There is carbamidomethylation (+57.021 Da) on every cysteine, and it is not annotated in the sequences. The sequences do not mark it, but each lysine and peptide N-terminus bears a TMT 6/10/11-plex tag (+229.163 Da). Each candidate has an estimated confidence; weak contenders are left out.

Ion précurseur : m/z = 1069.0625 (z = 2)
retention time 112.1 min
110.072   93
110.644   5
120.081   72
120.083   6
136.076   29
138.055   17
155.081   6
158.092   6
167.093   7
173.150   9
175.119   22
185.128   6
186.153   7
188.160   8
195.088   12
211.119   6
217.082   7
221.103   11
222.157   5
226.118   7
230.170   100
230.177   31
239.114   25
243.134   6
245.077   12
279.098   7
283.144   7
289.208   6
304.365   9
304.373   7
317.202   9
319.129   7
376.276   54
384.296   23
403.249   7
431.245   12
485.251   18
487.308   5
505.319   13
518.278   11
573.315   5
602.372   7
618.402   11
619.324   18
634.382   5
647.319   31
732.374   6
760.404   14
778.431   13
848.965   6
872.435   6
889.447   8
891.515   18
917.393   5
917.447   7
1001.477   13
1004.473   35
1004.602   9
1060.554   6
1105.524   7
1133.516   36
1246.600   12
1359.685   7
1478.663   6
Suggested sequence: SNSELEDEILCLEK
Confidence: confident
Formula: C85[13C]8H155N19[15N]2O33S
Precursor error: +3.7 ppm
Intensity explained: 44%
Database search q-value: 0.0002
Residues whose order the peaks leave open: none
What each peak is:
110.072   93 = unknown
110.644   5 = unknown
120.081   72 = unknown
120.083   6 = unknown
136.076   29 = unknown
138.055   17 = unknown
155.081   6 = unknown
158.092   6 = unknown
167.093   7 = unknown
173.150   9 = unknown
175.119   22 = unknown
185.128   6 = unknown
186.153   7 = unknown
188.160   8 = unknown
195.088   12 = unknown
211.119   6 = unknown
217.082   7 = unknown
221.103   11 = unknown
222.157   5 = unknown
226.118   7 = unknown
230.170   100 = cleaved tag
230.177   31 = unknown
239.114   25 = unknown
243.134   6 = unknown
245.077   12 = unknown
279.098   7 = unknown
283.144   7 = unknown
289.208   6 = a1
304.365   9 = unknown
304.373   7 = unknown
317.202   9 = b1
319.129   7 = unknown
376.276   54 = y1
384.296   23 = unknown
403.249   7 = a2
431.245   12 = b2
485.251   18 = unknown
487.308   5 = y2-H2O
505.319   13 = y2
518.278   11 = b3
573.315   5 = unknown
602.372   7 = unknown
618.402   11 = y3
619.324   18 = a4
634.382   5 = unknown
647.319   31 = b4
732.374   6 = unknown
760.404   14 = b5
778.431   13 = y4
848.965   6 = unknown
872.435   6 = unknown
889.447   8 = b6
891.515   18 = y5
917.393   5 = unknown
917.447   7 = unknown
1001.477   13 = unknown
1004.473   35 = b7
1004.602   9 = y6
1060.554   6 = prec-NH3++
1105.524   7 = a8
1133.516   36 = b8
1246.600   12 = b9
1359.685   7 = b10
1478.663   6 = unknown

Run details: Sample: Homo sapiens. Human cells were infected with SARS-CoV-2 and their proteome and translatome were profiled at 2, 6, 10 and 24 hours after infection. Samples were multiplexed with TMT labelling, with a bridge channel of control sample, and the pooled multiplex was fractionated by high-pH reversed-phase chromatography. Cleavage enzyme: trypsin. Instrument and fragmentation method: Q Exactive HF, HCD.